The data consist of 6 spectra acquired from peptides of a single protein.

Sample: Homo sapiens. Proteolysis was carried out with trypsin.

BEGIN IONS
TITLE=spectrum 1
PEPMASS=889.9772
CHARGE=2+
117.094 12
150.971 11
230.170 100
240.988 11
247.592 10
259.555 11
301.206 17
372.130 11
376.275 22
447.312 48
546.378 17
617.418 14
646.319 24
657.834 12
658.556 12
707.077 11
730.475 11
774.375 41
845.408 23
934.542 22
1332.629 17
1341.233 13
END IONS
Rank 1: (tmt)-AC(cam)ANQASETAVAK(tmt)
Reliability: near certain, 99%
Identified fragments: cleaved tag at 230.170; y2 at 447.312; b5 at 774.375; b4 at 646.319; b6 at 845.408; y7 at 934.542; y1 at 376.275; y3 at 546.378; b1 at 301.206; b11 at 1332.629; y4 at 617.418

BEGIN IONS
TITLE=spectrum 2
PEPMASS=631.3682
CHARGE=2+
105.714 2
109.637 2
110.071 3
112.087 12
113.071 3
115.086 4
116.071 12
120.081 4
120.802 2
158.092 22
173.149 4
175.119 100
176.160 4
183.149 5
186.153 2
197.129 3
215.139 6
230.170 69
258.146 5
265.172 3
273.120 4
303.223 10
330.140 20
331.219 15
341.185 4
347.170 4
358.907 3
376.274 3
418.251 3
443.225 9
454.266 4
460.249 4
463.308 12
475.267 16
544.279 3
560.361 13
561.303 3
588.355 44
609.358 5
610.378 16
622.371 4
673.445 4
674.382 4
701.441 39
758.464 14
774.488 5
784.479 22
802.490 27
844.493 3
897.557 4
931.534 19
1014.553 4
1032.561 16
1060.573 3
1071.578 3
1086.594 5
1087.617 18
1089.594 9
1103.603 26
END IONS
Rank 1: (tmt)-TSGLLTIGDR
Reliability: near certain, 99%
Identified fragments: y1 at 175.119; cleaved tag at 230.170; b4 at 588.355; b5 at 701.441; b6 at 802.490; y1-NH3 at 158.092; b6-H2O at 784.479; y3-NH3 at 330.140; y9 at 931.534; b9 at 1087.617; b3 at 475.267; b1 at 331.219; a4 at 560.361; imm. R-NH3 at 112.087; a1 at 303.223; y4-NH3 at 443.225; internal LT at 215.139; internal SGL at 258.146; y4 at 460.249; b7-H2O at 897.557; a5 at 673.445; y6 at 674.382; precursor-H2O++ at 622.371; y3 at 347.170; y2-NH3 at 273.120; internal LT-H2O at 197.129; y8 at 844.493; b2 at 418.251; y5 at 561.303; y5-NH3 at 544.279

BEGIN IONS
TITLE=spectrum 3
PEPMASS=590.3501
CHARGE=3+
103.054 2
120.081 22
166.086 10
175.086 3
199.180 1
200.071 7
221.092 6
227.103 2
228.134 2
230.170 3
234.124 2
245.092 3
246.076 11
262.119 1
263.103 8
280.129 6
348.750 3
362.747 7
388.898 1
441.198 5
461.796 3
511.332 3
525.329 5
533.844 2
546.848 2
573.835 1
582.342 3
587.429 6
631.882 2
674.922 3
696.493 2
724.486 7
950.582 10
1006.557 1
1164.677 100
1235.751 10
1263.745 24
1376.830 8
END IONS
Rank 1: (tmt)-K(tmt)HPEVDVLINF
Reliability: near certain, 99%
Identified fragments: b6 at 1164.677; b7 at 1263.745; imm. F at 120.081; b4 at 950.582; a7 at 1235.751; y1 at 166.086; y2-NH3 at 263.103; b8 at 1376.830; b2 at 724.486; b2++ at 362.747; y2 at 280.129; b1 at 587.429; b5++ at 525.329; internal PEVD at 441.198; cleaved tag at 230.170; internal IN at 228.134; a2 at 696.493; internal PE at 227.103; y2-H2O at 262.119; b6-H2O++ at 573.835

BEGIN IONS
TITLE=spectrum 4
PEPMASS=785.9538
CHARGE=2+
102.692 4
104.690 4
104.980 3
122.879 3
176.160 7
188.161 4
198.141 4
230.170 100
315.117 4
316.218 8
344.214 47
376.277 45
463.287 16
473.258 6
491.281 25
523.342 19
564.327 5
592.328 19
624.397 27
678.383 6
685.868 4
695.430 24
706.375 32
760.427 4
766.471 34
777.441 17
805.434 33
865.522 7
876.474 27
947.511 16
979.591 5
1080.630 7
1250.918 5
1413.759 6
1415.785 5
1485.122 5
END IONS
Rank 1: (tmt)-NFTNVAATFK(tmt)
Reliability: near certain, 99%
Identified fragments: cleaved tag at 230.170; b1 at 344.214; y1 at 376.277; y5 at 766.471; b5 at 805.434; b4 at 706.375; b6 at 876.474; y3 at 624.397; b2 at 491.281; y4 at 695.430; b3 at 592.328; y2 at 523.342; precursor-NH3++ at 777.441; a2 at 463.287; b7 at 947.511; a1 at 316.218; y8 at 1080.630; y6 at 865.522; a3 at 564.327; y7 at 979.591

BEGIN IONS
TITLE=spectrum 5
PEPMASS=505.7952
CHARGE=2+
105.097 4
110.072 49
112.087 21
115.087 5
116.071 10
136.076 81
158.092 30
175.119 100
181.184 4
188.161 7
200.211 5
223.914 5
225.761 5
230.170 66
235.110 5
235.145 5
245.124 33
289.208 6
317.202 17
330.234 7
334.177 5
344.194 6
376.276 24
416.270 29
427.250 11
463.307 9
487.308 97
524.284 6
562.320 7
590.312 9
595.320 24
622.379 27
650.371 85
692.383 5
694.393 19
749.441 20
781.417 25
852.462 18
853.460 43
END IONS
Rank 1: (tmt)-SVAYVSR
Reliability: near certain, 99%
Identified fragments: y1 at 175.119; b3 at 487.308; b4 at 650.371; imm. Y at 136.076; cleaved tag at 230.170; y2-NH3 at 245.124; y1-NH3 at 158.092; b2 at 416.270; a4 at 622.379; y5 at 595.320; imm. R-NH3 at 112.087; b5 at 749.441; y6 at 694.393; b1 at 317.202; y4 at 524.284; a1 at 289.208; y3-NH3 at 344.194; internal AY at 235.110; internal VAY at 334.177

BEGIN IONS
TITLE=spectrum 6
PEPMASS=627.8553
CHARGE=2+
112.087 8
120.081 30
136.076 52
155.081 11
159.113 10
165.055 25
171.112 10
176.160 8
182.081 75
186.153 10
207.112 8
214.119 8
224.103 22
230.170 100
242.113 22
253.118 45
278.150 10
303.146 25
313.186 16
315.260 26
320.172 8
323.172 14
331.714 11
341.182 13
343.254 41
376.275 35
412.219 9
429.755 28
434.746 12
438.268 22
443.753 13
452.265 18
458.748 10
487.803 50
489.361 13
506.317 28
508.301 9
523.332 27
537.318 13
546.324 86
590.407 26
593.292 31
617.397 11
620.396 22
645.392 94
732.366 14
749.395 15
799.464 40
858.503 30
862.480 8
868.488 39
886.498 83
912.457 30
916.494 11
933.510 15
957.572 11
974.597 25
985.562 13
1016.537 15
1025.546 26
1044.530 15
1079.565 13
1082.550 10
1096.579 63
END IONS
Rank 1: (tmt)-LYRPGSVAY
Reliability: near certain, 99%
Identified fragments: cleaved tag at 230.170; b3-NH3 at 645.392; b6-NH3 at 886.498; y1 at 182.081; imm. Y at 136.076; y2 at 253.118; b1 at 343.254; b5-NH3 at 799.464; y6 at 593.292; y8 at 912.457; b2 at 506.317; a1 at 315.260; internal PGS-H2O at 224.103; internal PGS at 242.113; b6++ at 452.265; y7 at 749.395; y7-NH3 at 732.366; b8++ at 537.318; internal PGSV at 341.182; b7-NH3 at 985.562; b6-NH3++ at 443.753; internal PGSVA at 412.219; imm. R-NH3 at 112.087

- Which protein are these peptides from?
  ATP-citrate synthase (ACLY, P53396).

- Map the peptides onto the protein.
  NFTNVAATFK (346-355), KHPEVDVLINF (562-572), LYRPGSVAY (651-659), SVAYVSR (656-662), ACANQASETAVAK (763-775), TSGLLTIGDR (925-934).

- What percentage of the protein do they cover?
  56 of 1101 amino acid residues (5%).